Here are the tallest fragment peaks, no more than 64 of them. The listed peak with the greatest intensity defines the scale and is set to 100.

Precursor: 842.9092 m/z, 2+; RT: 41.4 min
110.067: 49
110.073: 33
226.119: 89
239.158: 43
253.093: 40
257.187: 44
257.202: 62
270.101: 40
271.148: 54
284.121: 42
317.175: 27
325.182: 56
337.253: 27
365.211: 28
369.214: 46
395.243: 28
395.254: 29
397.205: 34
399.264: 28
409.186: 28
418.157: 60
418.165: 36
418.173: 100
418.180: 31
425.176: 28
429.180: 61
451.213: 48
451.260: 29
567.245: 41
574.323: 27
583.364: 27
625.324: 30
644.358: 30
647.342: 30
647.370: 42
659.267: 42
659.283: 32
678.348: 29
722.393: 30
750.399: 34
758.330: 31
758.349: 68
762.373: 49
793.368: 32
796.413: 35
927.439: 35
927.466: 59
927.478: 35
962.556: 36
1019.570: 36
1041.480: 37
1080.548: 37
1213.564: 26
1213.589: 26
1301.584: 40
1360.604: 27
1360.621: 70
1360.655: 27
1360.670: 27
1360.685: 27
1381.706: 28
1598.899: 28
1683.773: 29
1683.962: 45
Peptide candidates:
1. VPQFGGGDPADIIHDF | 90%
Modified residues: none; Calculated mass: 1683.7893 Da; Precursor error: +8.6 ppm; Bonds covered: 6 of 15; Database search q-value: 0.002; Organism: Homo sapiens; Order taken from the database: P2-Q3, G5-D8, P9-D11, H14-F16
Fragment annotation: 110.073 imm H | 284.121 int. DPA | 325.182 b3+ | 397.205 int. PADI | 418.173 y3+ | 625.324 b7-H2O+ | 644.358 y5+ | 758.349 b8+ | 793.368 y15++ | 927.466 y8+ | 1041.480 b11+ | 1213.564 y12+ | 1360.621 y13+

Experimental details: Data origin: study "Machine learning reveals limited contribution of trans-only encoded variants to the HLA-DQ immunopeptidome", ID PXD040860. The sample comes from Homo sapiens. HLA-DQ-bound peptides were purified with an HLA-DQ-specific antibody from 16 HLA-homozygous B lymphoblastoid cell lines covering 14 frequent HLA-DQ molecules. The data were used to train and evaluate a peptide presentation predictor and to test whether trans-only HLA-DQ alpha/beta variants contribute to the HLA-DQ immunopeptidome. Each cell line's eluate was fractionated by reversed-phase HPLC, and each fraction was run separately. Sample details: run type: fraction series; strain: IHW09043; material: HLA-homozygous B lymphoblastoid cells; medium: RPMI with 15% fetal bovine serum and sodium pyruvate; extract: HLA-DQ-bound peptides (SPVL3 antibody affinity eluate); fraction: RP-HPLC fraction 25. The analysis was done without digesting the sample with a protease. The data come from TripleTOF 5600.